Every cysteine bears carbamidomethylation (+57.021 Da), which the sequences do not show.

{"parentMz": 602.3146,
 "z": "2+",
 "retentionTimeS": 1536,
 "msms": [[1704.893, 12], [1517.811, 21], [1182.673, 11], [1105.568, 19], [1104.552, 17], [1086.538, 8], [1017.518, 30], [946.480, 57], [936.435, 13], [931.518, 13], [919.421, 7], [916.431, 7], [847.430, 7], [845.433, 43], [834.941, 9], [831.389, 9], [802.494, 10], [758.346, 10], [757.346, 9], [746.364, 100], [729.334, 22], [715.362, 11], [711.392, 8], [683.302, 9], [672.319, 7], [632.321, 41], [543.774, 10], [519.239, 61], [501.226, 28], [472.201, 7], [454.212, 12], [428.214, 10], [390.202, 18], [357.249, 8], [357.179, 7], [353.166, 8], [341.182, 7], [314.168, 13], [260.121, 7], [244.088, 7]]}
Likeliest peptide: VSATVNIEDQK (99%)
Formula: C50H86N14O20; Calculated mass: 1202.6143 Da; Precursor mass error: +0.3 ppm; Bond coverage: 7 of 10; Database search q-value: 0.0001; Stretches of unproven order: E8-K11
Ion assignments: 746.364 = y6 | 519.239 = y4 | 946.480 = y8 | 845.433 = y7 | 632.321 = y5 | 1017.518 = y9 | 501.226 = y4-H2O | 729.334 = y6-NH3 | 1104.552 = y10 | 543.774 = y10-H2O^2+ | 1086.538 = y10-H2O | 341.182 = b4-H2O | 260.121 = int. SAT | 472.201 = int. NIED

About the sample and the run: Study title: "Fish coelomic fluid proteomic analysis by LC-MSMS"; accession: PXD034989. The peptides come from proteins digested with trypsin. The experiment used timsTOF Pro as its mass spectrometer.